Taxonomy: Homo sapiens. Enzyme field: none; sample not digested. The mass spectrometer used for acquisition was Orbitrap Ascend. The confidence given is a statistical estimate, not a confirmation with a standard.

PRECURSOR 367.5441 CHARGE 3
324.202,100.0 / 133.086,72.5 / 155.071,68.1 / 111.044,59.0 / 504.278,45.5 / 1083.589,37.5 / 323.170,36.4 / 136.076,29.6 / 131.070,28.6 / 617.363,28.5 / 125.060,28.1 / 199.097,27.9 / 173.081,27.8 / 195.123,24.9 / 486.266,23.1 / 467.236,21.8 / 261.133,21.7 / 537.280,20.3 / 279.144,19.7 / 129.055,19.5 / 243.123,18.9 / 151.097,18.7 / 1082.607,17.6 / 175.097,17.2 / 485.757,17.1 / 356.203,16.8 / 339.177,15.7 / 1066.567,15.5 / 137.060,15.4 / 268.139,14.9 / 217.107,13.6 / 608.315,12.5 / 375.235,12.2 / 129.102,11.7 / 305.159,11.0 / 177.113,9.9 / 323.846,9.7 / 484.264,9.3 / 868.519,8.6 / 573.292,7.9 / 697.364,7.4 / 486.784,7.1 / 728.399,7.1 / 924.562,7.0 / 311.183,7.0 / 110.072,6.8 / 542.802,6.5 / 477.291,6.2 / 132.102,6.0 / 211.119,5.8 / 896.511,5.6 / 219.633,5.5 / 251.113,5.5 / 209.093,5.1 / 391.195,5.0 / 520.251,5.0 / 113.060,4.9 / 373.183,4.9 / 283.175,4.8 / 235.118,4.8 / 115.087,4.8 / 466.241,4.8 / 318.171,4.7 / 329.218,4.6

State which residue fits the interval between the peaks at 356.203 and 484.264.
The peaks are 128.061 apart, matching glutamine (Q) with residue mass 128.059.

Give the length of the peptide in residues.
9 residues long.

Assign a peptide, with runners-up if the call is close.
QRAQLERSL
Confidence: confident

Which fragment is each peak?
132.10 → y1
375.24 → y3
504.28 → y4
617.36 → y5
486.78 → y8++
356.20 → b3
484.26 → b4
486.27 → y4-H2O
728.40 → y6-NH3
268.14 → b2-NH3
339.18 → b3-NH3
467.24 → b4-NH3

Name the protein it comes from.
Leukocyte antigen CD37 (CD37, P11049), residues 111 to 119.